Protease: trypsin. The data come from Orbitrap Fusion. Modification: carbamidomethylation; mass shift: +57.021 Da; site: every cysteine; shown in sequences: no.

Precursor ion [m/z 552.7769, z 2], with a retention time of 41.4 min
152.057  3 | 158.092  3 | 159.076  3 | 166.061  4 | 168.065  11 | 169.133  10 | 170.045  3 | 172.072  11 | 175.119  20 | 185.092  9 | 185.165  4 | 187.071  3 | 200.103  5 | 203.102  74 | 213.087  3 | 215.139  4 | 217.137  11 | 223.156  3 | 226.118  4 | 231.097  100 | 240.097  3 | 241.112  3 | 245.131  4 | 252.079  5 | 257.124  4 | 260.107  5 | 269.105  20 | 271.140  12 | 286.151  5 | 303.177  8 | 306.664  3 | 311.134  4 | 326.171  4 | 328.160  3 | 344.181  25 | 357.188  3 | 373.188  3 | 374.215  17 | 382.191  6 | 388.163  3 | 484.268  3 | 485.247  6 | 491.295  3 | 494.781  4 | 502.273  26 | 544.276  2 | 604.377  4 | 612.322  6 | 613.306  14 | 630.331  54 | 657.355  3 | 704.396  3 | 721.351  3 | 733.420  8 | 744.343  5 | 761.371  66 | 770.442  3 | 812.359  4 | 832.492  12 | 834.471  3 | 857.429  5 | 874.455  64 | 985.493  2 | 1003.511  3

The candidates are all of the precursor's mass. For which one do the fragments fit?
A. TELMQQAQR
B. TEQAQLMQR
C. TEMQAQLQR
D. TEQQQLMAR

Option A.

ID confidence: 0.99
Fragment assignments: 231.097: b2, 203.102: a2, 761.371: y6, 874.455: y7, 630.331: y5, 502.273: y4, 344.181: b3, 175.119: y1, 374.215: y3, 613.306: y5-NH3, 217.137: internal LM-CO, 303.177: y2, 485.247: y4-NH3, 286.151: y2-NH3, 260.107: internal MQ, 857.429: y7-NH3, 744.343: y6-NH3, 200.103: internal QA, 326.171: b3-H2O, 245.131: internal LM, 257.124: internal QQ, 357.188: y3-NH3, 373.188: internal LMQ, 213.087: b2-H2O, 328.160: internal QQA, 158.092: y1-NH3, 388.163: internal MQQ, 985.493: y8-H2O